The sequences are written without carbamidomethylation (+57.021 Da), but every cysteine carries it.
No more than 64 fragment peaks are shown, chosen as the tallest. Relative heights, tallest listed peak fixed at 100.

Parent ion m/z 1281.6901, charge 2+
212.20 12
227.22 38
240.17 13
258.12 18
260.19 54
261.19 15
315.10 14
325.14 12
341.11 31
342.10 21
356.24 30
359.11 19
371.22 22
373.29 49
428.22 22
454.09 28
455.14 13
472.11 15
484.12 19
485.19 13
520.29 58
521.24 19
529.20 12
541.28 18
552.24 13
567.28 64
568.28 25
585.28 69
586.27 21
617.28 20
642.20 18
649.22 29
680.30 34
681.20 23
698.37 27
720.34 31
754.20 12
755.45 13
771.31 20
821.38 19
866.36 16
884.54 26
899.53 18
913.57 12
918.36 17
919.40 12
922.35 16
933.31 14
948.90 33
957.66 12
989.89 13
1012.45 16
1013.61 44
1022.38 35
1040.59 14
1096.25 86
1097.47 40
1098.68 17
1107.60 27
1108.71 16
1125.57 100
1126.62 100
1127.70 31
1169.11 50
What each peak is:
  260.19 y2 +LK
  373.29 y3 +L
  520.29 y4 +F
  649.22 y5 +E
  720.34 y6 +A
  821.38 y7 +T
  227.22 b2 +II
  356.24 b3 +E
  484.12 b4 +Q
  585.28 b5 +T
  698.37 b6 +I
  755.45 b7 +G
  884.54 b8 +E
  1012.45 b9 +K
  1125.57 b10 +L
  567.28 b5-H2O
  680.30 b6-H2O
  866.36 b8-H2O
  1107.60 b10-H2O
  521.24 y4+i
  586.27 b5+i
  1108.71 b10-H2O+i
Interpretation: IIEQTIGEKLPEDFQTAEFLLK
How sure: 99%
Modified residues: none; Molecular formula: C118H188N26O37; Monoisotopic mass: 2561.3629 Da; Taxon: Bacillus subtilis; Neutral mass: 2561.366 Da; Residues whose order the peaks leave open: P11-Q15, L21-K22

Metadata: The sample was obtained from Bacillus subtilis subsp. subtilis NCIB 3610 = ATCC 6051 = DSM 10. Cell pellets lysed in 6 M guanidine HCl with heating, methanol precipitation, reduction/alkylation (TCEP/CAA) in urea, overnight trypsin digestion, Strata-X desalting; peptides analysed by nanoLC-MS/MS on Orbitrap instruments. Recorded for this sample: strain: NCIB 3610; material: pellicle biofilm cells; time: 32 h. Cleavage enzyme: trypsin. The fragments were produced by HCD. Fragment m/z values are accurate only to about 0.5.